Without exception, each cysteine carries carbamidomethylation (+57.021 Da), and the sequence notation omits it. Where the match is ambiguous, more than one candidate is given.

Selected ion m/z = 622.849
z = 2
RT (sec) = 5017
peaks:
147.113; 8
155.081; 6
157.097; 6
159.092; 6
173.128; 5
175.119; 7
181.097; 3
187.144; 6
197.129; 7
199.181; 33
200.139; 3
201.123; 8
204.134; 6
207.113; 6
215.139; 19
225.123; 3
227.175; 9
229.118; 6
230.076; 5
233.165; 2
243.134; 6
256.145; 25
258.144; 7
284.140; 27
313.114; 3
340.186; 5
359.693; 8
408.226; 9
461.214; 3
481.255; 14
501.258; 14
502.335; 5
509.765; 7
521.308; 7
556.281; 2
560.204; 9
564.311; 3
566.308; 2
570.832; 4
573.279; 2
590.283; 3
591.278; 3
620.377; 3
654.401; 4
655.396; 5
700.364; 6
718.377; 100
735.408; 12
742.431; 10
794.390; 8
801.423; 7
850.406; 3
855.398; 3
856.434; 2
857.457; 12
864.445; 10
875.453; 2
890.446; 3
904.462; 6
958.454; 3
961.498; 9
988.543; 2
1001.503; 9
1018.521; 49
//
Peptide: LIGPEDVINFK
Estimated confidence: high
PTMs: none; Calculated mass: 1243.6812 Da; Share of listed intensity explained: 50%; Protein's organism: Homo sapiens; Precursor neutral mass: 1243.683 Da
Ions assigned: 718.38 y6-NH3 | 1018.52 y9 | 199.18 a2 | 481.26 y8 2+ | 735.41 y6 | 864.45 y7 | 961.50 y8 | 227.18 b2 | 408.23 y3 | 1001.50 y9-NH3 | 359.69 y6-NH3 2+ | 147.11 y1 | 509.77 y9 2+ | 521.31 y4 | 155.08 internal GP | 620.38 y5 | 566.31 y10 2+

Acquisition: Origin (species): Homo sapiens. The sample: strain: NB4; material: cells; medium: RPMI-1640; method: label-free nanoLC-MS/MS, Q Exactive, Top10 HCD. Fragment ions were generated by HCD.